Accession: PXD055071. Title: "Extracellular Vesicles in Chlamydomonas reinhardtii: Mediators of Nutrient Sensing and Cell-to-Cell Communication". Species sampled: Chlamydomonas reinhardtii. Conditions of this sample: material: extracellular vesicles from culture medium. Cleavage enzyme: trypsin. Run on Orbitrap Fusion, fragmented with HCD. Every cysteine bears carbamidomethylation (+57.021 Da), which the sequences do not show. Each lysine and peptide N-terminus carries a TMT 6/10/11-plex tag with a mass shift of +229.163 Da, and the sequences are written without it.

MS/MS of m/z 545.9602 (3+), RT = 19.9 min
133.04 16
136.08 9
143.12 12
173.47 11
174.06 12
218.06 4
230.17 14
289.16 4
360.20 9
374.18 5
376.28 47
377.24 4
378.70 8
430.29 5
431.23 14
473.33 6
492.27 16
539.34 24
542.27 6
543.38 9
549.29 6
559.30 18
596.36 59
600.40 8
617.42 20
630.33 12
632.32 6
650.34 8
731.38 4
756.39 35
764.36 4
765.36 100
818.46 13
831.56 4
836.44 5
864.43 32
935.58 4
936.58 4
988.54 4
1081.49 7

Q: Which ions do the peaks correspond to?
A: 289.16 y_3 +GGR, 360.20 y_4 +A, 431.23 y_5 +A, 559.30 y_6 +Q, 630.33 y_7 +A, 731.38 y_8 +T, 430.29 b_2 +VT, 543.38 b_3 +L, 600.40 b_4 +G, 818.46 b_5 +W[Dioxidation], 542.27 y_6-NH3, 988.54 b_7-H2O, 230.17 whole tag

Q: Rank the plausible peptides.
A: VTLGW[Dioxidation]STAQAAGGR (90%)

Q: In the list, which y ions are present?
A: y3, y4, y5, y6, y7 and y8.

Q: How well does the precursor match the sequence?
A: A theoretical m/z of 545.9599 puts the error at +0.5 ppm.